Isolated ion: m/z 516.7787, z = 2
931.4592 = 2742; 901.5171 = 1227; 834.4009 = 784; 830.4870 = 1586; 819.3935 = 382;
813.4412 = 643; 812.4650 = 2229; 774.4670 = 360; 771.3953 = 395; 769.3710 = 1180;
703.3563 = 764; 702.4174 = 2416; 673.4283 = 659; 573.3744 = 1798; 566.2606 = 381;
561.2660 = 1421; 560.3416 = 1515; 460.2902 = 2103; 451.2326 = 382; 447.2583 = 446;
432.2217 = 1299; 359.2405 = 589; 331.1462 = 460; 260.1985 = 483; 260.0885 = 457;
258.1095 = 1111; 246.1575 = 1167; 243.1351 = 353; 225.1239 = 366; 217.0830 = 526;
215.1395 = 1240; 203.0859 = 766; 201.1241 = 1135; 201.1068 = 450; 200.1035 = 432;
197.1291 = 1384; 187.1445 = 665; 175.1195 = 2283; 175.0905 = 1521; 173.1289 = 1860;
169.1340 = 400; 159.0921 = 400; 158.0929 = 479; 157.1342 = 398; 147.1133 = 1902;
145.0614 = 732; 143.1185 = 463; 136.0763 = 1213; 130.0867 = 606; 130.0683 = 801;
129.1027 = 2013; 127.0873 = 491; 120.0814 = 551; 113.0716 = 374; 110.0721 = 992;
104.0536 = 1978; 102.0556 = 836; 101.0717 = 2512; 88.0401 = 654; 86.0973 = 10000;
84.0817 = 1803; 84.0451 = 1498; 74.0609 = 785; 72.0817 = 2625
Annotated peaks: 175.1195 = y1 +R; 246.1575 = y2 +A; 359.2405 = y3 +L; 460.2902 = y4 +T; 573.3744 = y5 +I; 702.4174 = y6 +E; 901.5171 = y8 +AQ; 203.0859 = b2 +MA; 331.1462 = b3 +Q; 158.0929 = y1-NH3; 812.4650 = y7-H2O; 175.0905 = a2; 187.1445 = int IT-CO; 197.1291 = int IT-H2O; 200.1035 = int AQ; 215.1395 = int IT; 225.1239 = int EI-H2O; 243.1351 = int EI; 258.1095 = int QE; 74.0609 = imm. T; 84.0451 = imm. E-H2O; 86.0973 = imm. L/I; 101.0717 = imm. Q; 102.0556 = imm. E; 104.0536 = imm. M
Proposed peptide: MAQEITLAR
Chance of being right: 99%
Modifications: none | Formula: C43H77N13O14S | Bond coverage: 8 of 8 | Observed mass: 1031.543 Da | Order not fixed by the main ion series: none

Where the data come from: The analysed material came from Enterobacter cloacae. Enzymatic digestion was performed using trypsin. What were the spectra measured on? Q Exactive Plus. Fragment m/z values are singly charged equivalents where a charge could be assigned, and as recorded otherwise.